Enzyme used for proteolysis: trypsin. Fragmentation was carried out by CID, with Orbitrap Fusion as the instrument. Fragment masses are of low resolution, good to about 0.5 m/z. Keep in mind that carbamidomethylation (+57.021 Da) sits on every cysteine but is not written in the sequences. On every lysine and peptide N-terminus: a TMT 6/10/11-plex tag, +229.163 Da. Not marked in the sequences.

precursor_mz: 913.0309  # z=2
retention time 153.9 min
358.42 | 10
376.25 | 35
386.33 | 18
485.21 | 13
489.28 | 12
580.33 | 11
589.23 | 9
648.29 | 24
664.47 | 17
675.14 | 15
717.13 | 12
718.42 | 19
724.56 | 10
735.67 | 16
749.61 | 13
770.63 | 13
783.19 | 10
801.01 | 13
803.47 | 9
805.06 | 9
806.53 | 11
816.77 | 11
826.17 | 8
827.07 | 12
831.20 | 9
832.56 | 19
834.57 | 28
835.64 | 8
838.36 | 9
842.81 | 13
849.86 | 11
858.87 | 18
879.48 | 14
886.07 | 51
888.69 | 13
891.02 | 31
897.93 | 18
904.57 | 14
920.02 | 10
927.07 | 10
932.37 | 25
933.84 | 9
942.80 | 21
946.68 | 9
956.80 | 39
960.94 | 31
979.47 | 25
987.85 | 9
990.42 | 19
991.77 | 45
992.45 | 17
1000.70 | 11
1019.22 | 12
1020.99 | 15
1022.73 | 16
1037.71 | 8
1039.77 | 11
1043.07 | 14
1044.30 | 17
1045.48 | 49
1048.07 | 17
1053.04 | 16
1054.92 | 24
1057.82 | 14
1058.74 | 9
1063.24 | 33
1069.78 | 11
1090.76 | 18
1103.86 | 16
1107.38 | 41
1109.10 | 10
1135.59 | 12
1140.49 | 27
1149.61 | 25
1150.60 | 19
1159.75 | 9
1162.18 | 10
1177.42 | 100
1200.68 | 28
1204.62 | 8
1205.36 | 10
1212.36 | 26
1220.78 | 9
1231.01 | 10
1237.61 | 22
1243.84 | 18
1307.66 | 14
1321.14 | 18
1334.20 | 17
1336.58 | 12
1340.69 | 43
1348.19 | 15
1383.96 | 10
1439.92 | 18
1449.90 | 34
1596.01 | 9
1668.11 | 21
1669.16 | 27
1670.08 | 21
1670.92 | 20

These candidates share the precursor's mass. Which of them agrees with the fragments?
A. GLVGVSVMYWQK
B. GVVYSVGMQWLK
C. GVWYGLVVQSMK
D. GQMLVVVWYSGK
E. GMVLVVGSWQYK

Candidate B. The number of matched b and y ions is 3 for A, 20 for B, 7 for C, 4 for D and 2 for E.

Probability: 0.90
Ions assigned:
| m/z | ion |
|---|---|
| 376.25 | y1 |
| 386.33 | b2 |
| 485.21 | b3 |
| 489.28 | y2 |
| 648.29 | b4 |
| 803.47 | y4 |
| 834.57 | b6 |
| 835.64 | b6 iso1 |
| 991.77 | y6 |
| 1022.73 | b8 |
| 1090.76 | y7 |
| 1177.42 | y8 |
| 1336.58 | b10 |
| 1340.69 | y9 |
| 1439.92 | y10 |
| 1449.90 | b11 |